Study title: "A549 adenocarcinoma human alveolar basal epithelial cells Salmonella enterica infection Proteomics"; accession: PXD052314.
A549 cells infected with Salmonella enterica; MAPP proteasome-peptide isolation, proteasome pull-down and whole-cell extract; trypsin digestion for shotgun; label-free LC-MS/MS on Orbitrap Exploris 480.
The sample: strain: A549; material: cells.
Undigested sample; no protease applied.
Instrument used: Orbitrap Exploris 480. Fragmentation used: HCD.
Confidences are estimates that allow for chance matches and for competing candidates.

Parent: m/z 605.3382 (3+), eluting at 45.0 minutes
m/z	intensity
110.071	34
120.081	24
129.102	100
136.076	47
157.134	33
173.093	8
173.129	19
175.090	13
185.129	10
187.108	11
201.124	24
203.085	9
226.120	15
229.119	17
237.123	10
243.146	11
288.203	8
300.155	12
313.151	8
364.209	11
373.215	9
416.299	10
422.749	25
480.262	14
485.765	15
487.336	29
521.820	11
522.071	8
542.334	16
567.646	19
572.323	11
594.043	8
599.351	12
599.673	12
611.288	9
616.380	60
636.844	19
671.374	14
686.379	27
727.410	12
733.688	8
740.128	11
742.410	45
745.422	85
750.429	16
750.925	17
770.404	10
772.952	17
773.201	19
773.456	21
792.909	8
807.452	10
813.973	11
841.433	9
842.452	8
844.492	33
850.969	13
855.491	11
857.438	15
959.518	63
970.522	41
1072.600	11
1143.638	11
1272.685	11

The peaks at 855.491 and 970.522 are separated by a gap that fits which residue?
Taking the difference yields 115.031, in agreement with aspartate (D), residue mass 115.027.

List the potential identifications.
LSNKVEAIDVEEAKRL
Confidence in the match: 99%

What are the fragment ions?
int(AI-CO) (157.134) | a2 (173.129) | int(AI) (185.129) | b2 (201.124) | int(VE) (229.119) | int(NK) (243.146) | y2 (288.203) | int(VEA) (300.155) | y6-H2O++ (364.209) | y6++ (373.215) | y3 (416.299) | y7++ (422.749) | y8++ (480.262) | b9++ (485.765) | y4 (487.336) | b5 (542.334) | y15+++ (567.646) | y10++ (572.323) | y5-NH3 (599.351) | y5 (616.380) | y11++ (636.844) | b6 (671.374) | y12++ (686.379) | y6-H2O (727.410) | b7 (742.410) | y6 (745.422) | y13++ (750.429) | y13++ isotope (750.925) | y14++ (807.452) | y15-NH3++ (842.452) | y7 (844.492) | y15++ (850.969) | b8 (855.491) | y8 (959.518) | b9 (970.522) | y9 (1072.600) | y10 (1143.638) | y11 (1272.685)